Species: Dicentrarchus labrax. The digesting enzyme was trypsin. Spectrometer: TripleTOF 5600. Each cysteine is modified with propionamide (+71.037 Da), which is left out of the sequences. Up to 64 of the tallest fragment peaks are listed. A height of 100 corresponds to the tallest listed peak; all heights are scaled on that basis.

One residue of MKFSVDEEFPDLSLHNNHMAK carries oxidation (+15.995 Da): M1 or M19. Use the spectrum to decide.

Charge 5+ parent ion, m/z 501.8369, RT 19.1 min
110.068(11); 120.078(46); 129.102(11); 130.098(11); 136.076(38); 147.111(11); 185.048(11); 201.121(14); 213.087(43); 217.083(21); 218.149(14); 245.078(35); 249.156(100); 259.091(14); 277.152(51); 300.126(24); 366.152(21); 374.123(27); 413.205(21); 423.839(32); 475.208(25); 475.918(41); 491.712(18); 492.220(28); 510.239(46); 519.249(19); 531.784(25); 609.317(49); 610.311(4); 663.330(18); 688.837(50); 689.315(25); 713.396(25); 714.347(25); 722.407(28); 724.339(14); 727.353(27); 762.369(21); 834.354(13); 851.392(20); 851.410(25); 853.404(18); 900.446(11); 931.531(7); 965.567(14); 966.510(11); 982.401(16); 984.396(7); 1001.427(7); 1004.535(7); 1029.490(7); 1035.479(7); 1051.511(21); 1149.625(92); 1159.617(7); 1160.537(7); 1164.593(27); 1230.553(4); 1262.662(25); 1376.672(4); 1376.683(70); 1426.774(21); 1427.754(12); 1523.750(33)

b4 at 510.239, b5 at 609.317 and y12^2 at 688.837 can be matched with the modification on M1, but not with it on M19. Site assignment: M1 (M(ox)KFSVDEEFPDLSLHNNHMAK).

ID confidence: 99%
Annotated peaks:
129.102: y1-18
147.111: y1
201.121: y2-17
218.149: y2
366.152: int(HNN)
413.205: int(PDLS)
491.712: b8^2
492.220: b4-18
510.239: b4
609.317: b5
688.837: y12^2
714.347: y6
724.339: b6
762.369: y13^2
834.354: y7-17
851.392: y7
982.401: b8
1051.511: y9
1164.593: y10
1376.672: y12
1523.750: y13